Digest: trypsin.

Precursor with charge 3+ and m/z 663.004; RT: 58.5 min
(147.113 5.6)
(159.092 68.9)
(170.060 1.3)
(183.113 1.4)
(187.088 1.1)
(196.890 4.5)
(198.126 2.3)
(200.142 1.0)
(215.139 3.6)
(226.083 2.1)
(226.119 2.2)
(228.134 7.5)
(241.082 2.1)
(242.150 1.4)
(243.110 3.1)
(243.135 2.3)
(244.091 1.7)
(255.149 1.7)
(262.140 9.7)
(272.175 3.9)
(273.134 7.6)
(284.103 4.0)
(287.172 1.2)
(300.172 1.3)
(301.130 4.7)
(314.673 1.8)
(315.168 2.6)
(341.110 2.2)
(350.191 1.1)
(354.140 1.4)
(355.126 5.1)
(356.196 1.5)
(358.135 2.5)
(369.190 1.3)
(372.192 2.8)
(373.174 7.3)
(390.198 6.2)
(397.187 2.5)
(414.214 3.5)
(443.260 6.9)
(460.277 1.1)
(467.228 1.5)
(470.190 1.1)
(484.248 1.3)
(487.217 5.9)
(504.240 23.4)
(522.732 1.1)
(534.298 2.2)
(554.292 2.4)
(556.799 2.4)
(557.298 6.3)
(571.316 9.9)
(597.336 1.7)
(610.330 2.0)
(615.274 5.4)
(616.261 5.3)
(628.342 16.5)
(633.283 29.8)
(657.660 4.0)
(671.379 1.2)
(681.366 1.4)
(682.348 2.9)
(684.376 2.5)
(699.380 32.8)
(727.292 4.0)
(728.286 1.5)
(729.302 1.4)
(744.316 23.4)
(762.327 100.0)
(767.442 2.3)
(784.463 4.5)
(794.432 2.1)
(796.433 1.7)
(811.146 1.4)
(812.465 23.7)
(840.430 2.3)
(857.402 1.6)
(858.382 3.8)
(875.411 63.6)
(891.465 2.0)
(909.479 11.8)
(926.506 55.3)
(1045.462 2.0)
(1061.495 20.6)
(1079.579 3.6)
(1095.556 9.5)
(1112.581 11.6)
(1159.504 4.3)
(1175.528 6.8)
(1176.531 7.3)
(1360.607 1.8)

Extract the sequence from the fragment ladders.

Precursor m/z 663.004, charge 3+, neutral mass 1985.990 Da.

The y series is read from the C-terminus and starts from water plus a proton (19.018):
y1 147.113: +128.095 = K
y2 262.140: +115.027 = D
y3 390.198: +128.058 = Q
y4 504.240: +114.042 = N
y5 633.283: +129.043 = E
y6 762.327: +129.044 = E
y7 875.411: +113.084 = L/I
y8 1061.495: +186.084 = W
y9 1175.528: +114.033 = N
What is left from the last y ion to MH+: 811.47 = a gap that this step does not resolve

For the b series, read from the N-terminus and start from a proton (1.007):
b? 443.260: +442.253 = a gap that this step does not resolve
b? 571.316: +128.056 = Q
b? 628.342: +57.026 = G
b? 699.380: +71.038 = A
b? 812.465: +113.085 = L/I
b? 926.506: +114.041 = N
b? 1112.581: +186.075 = W

Together the steps give [442.253 Da]QGALNWLEENQDK, with each open stretch written as its mass. Read L as L or I.

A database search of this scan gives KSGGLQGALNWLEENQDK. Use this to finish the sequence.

442.253: KSGGL, 442.254 by calculation
The peptide's calculated mass is 1985.981 Da.

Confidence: 0.99
Identified fragments:
147.113,y1+
159.092,W immonium
187.088,y3-NH3++
198.126,b2-H2O+
215.139,internal-LE-CO
226.083,internal-EN-H2O
228.134,internal-LN
242.150,internal-LQ
243.110,internal-NQ
243.135,internal-LE
244.091,internal-EN
255.149,b3-H2O+
262.140,y2+
272.175,internal-WL-CO
273.134,internal-NW-CO
300.172,internal-WL
301.130,internal-NW
314.673,b7++
315.168,internal-SGGL
350.191,b8++
356.196,internal-GGLQ
358.135,internal-NQD
372.192,y3-H2O+
373.174,y3-NH3+
390.198,y3+
414.214,internal-LNW
443.260,b5+
487.217,y4-NH3+
504.240,y4+
522.732,y8-NH3++
554.292,b6-NH3+
556.799,b11++
571.316,b6+
610.330,b7-H2O+
615.274,y5-H2O+
616.261,y5-NH3+
628.342,b7+
633.283,y5+
681.366,b8-H2O+
682.348,b8-NH3+
699.380,b8+
744.316,y6-H2O+
762.327,y6+
784.463,a9+
812.465,b9+
857.402,y7-H2O+
858.382,y7-NH3+
875.411,y7+
909.479,b10-NH3+
926.506,b10+
1061.495,y8+
1095.556,b11-NH3+
1112.581,b11+
1175.528,y9+
1176.531,y9+ 13C